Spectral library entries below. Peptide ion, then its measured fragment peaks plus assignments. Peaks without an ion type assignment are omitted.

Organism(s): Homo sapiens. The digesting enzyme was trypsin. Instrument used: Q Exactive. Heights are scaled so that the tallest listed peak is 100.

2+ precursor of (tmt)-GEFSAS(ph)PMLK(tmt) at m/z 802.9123
120.080 (6) <imm. F>
230.170 (100) <tag ion>
287.191 (14) <b1>
376.275 (55) <y1>
388.238 (10) <a2>
416.233 (30) <b2>
489.359 (16) <y2>
535.308 (15) <a3>
563.300 (21) <b3>
620.397 (7) <y3>
622.339 (12) <a4>
632.324 (8) <b4-H2O>
650.333 (28) <b4>
717.452 (34) <y4>
721.370 (10) <b5>
753.922 (26) <parent-H3PO4 2+>
790.392 (29) <b6-H3PO4>
857.507 (6) <y6-H3PO4>
1018.487 (10) <b8-H3PO4>
Assignment confidence: near certain, 99%